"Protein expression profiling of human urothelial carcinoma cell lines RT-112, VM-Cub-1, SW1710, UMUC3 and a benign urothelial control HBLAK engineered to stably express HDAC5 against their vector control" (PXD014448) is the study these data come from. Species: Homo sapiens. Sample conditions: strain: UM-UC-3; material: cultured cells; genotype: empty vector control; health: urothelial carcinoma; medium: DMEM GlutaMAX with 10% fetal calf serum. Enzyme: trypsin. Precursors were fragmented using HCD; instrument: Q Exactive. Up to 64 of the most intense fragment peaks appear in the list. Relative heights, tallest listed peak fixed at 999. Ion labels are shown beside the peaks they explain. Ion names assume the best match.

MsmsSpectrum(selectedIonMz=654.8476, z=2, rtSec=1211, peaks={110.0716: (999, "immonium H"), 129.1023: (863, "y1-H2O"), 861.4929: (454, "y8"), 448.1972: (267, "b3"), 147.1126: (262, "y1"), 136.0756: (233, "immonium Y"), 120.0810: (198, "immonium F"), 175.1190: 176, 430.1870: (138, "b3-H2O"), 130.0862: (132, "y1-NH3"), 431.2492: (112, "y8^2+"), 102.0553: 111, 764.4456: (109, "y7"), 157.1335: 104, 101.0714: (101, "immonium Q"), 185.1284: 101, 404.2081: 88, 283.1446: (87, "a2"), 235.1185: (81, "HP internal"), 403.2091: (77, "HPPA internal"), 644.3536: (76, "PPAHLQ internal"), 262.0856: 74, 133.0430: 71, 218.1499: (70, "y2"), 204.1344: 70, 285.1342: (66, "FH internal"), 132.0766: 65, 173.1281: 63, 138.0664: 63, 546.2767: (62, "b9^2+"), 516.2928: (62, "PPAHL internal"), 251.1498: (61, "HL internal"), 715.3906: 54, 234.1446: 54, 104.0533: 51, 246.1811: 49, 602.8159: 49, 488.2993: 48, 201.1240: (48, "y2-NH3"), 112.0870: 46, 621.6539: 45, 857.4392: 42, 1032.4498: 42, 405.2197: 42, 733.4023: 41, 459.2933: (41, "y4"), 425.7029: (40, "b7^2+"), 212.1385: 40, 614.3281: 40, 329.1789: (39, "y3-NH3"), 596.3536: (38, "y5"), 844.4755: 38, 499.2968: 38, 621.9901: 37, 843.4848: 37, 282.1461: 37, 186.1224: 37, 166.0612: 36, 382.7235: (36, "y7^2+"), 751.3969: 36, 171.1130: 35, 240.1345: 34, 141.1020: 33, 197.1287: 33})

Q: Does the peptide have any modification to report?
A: No modification to report.

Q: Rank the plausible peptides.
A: YFHPPAHLQAK (99%)

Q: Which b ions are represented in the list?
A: b3, b7 and b9.

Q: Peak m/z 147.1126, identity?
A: The annotation at m/z 147.1126 is y1, which stands for the last residue (K), charge 1+.

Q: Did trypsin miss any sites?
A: Zero missed sites.

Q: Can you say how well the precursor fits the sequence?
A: The error is +2.4 ppm relative to the theoretical m/z of 654.8460.